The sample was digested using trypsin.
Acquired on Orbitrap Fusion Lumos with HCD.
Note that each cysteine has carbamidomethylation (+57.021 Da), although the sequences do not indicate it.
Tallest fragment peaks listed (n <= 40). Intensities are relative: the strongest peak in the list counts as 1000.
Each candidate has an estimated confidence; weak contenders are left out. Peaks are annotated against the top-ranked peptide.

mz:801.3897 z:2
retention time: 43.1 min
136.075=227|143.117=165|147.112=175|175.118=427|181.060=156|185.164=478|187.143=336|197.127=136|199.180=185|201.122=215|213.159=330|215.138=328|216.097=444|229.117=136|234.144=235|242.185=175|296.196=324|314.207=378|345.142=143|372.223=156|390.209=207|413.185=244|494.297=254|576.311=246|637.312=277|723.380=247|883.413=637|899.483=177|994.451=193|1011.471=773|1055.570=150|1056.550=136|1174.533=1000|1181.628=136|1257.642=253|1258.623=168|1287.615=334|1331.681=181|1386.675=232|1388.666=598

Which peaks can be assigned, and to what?
147.112 -> y1; 234.144 -> y2; 494.297 -> y4; 899.483 -> y7; 1055.570 -> y9; 1257.642 -> y11; 1386.675 -> y12; 216.097 -> b2; 345.142 -> b3; 136.075 -> Y immonium

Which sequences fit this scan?
SQESDGVEYIFISK (99%)

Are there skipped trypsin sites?
Missed cleavages: none.